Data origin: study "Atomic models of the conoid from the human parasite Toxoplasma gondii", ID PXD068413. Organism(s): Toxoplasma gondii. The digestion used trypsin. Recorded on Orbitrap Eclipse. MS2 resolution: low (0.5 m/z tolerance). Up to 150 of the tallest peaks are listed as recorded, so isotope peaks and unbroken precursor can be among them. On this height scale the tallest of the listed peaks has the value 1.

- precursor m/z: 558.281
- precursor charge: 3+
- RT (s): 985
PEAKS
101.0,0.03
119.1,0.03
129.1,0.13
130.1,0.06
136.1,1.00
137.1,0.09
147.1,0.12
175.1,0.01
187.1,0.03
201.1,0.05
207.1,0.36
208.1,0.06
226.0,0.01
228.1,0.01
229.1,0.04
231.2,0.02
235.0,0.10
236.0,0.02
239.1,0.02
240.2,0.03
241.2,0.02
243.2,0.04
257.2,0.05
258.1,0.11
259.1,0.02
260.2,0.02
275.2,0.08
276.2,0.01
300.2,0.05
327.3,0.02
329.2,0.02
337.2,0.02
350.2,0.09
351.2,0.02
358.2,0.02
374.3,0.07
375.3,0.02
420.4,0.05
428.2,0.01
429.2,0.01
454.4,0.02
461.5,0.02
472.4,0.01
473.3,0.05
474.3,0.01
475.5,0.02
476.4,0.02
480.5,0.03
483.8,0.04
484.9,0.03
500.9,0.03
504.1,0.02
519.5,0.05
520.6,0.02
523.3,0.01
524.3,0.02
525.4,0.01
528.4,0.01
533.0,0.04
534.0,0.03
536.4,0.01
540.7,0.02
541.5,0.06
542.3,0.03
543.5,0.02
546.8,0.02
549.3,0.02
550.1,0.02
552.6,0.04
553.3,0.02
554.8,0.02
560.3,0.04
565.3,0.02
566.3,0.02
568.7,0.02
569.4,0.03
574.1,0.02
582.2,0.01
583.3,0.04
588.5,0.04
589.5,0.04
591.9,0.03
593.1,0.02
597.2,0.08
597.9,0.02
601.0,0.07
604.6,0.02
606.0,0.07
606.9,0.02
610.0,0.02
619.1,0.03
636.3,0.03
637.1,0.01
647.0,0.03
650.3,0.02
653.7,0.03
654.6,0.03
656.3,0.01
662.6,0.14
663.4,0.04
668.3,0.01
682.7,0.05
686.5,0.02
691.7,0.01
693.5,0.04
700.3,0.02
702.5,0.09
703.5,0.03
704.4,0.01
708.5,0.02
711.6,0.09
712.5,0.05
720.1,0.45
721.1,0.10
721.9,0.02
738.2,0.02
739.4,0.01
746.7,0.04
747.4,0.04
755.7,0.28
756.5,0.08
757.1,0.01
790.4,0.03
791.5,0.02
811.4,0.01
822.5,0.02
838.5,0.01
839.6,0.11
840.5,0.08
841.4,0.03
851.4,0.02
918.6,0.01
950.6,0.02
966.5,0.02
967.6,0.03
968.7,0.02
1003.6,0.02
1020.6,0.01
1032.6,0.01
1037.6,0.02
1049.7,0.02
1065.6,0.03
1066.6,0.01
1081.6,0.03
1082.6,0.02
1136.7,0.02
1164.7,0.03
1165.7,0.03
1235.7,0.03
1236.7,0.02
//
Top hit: YADLENKHNDVVQK 0.99
Molecular formula: C72H113N21O25 | Calculated mass: 1671.8216 Da | Cleavages seen: 13 of 13 | Protein match: Uncharacterized protein (TGME49_239300, S8GG84) | Residues: 962-975 | Neutral mass: 1671.821 Da
Explained peaks: 129.1 (y1-H2O) | 136.1 (imm. Y) | 147.1 (y1) | 207.1 (a2) | 235.0 (b2) | 258.1 (y2-NH3) | 275.2 (y2) | 350.2 (b3) | 351.2 (b3 M+1) | 374.3 (y3) | 375.3 (y3 M+1) | 420.4 (y7++) | 473.3 (y4) | 474.3 (y4 M+1) | 541.5 (y9++) | 588.5 (y5) | 606.0 (y10++) | 662.6 (y11++) | 702.5 (y6) | 703.5 (y6 M+1) | 720.1 (y12++) | 755.7 (y13++) | 839.6 (y7) | 840.5 (y7 M+1) | 967.6 (y8) | 968.7 (y8 M+1) | 1081.6 (y9) | 1082.6 (y9 M+1)